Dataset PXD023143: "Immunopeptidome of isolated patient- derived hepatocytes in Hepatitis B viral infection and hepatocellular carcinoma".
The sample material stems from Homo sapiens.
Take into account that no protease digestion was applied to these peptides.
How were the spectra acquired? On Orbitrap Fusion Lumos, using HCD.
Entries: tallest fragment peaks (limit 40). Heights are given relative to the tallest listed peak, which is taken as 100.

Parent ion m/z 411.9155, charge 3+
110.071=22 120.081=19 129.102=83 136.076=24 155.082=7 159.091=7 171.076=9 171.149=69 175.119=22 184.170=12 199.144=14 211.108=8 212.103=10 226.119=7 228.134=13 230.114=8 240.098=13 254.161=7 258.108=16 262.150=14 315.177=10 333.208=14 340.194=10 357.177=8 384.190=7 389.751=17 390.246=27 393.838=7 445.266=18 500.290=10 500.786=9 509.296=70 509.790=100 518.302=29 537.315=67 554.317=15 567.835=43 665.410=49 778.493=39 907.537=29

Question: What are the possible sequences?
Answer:
- VVQEIKFKSR (99%)

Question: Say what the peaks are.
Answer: y1 (175.119); y2 (262.150); y3 (390.246); y4 (537.315); y5 (665.410); y5++ (333.208); y6 (778.493); y6++ (389.751); y7 (907.537); y8++ (518.302); y9++ (567.835); b2 (199.144); y7-H2O++ (445.266); y8-H2O++ (509.296); y8-NH3++ (509.790); a2 (171.149); int. VQ (228.134); int. QE-CO (230.114); int. QE-H2O (240.098); int. QE (258.108); int. VQE (357.177); imm F (120.081)

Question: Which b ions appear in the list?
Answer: b2.

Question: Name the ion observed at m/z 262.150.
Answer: m/z 262.150 represents y2, namely the last 2 residues (SR), charge 1+.

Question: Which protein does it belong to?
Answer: Protein associated with UVRAG as autophagy enhancer (RUBCNL, Q9H714), residues 390 to 399.